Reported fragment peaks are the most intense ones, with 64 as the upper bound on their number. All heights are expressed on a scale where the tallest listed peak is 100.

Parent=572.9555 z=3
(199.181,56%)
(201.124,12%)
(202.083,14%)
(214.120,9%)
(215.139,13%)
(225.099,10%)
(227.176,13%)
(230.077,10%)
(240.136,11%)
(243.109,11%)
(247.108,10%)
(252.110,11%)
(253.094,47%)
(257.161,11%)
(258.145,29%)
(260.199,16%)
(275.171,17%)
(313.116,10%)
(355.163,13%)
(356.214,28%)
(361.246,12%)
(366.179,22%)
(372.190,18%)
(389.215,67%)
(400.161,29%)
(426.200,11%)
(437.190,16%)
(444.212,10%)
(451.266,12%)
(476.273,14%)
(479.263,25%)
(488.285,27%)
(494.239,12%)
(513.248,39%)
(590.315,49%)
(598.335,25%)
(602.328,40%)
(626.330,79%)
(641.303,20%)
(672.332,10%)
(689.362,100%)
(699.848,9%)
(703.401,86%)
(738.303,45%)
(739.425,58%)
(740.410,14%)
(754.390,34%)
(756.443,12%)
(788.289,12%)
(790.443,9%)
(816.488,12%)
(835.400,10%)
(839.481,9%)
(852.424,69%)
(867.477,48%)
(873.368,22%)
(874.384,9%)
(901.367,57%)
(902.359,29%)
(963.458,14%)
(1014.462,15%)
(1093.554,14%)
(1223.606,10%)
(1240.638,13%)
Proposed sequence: IENHEDYILNDTLK, high
Elemental formula: C75H117N19O27
Monoisotopic mass: 1715.8366 Da
Error: +4.7 ppm
Share of listed intensity explained: 23%
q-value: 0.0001
Precursor neutral mass: 1715.845 Da
Peak assignments:
(199.181,56%) ?
(201.124,12%) ?
(202.083,14%) ?
(214.120,9%) ?
(215.139,13%) a2
(225.099,10%) ?
(227.176,13%) ?
(230.077,10%) ?
(240.136,11%) ?
(243.109,11%) ?
(247.108,10%) ?
(252.110,11%) ?
(253.094,47%) ?
(257.161,11%) ?
(258.145,29%) ?
(260.199,16%) y2
(275.171,17%) ?
(313.116,10%) ?
(355.163,13%) ?
(356.214,28%) ?
(361.246,12%) y3
(366.179,22%) ?
(372.190,18%) ?
(389.215,67%) ?
(400.161,29%) ?
(426.200,11%) ?
(437.190,16%) ?
(444.212,10%) int. LNDT
(451.266,12%) ?
(476.273,14%) y4
(479.263,25%) ?
(488.285,27%) ?
(494.239,12%) b4
(513.248,39%) ?
(590.315,49%) y5
(598.335,25%) ?
(602.328,40%) ?
(626.330,79%) ?
(641.303,20%) ?
(672.332,10%) y11-NH3²⁺
(689.362,100%) ?
(699.848,9%) ?
(703.401,86%) y6
(738.303,45%) b6
(739.425,58%) ?
(740.410,14%) ?
(754.390,34%) ?
(756.443,12%) ?
(788.289,12%) ?
(790.443,9%) ?
(816.488,12%) y7
(835.400,10%) ?
(839.481,9%) ?
(852.424,69%) ?
(867.477,48%) ?
(873.368,22%) ?
(874.384,9%) ?
(901.367,57%) b7
(902.359,29%) ?
(963.458,14%) ?
(1014.462,15%) b8
(1093.554,14%) ?
(1223.606,10%) y10
(1240.638,13%) ?
Further peaks fit a co-eluting peptide: IIDHFLQYSNVNQK [z=3] - b2 227.176, y2 275.171, y3 389.215, b4 479.263, y4 488.285, y5 602.328, b5 626.330, y6 689.362, y7 852.424, b7 867.477, y10 1240.638

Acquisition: Experimental condition: organism: Plasmodium falciparum; strain: NF54; extract: streptavidin pull-down of biotinylated proteins; method: nanoLC-MS/MS Orbitrap Exploris 480 DDA positive mode. Protein digestion was performed with trypsin. The fragments were produced by HCD.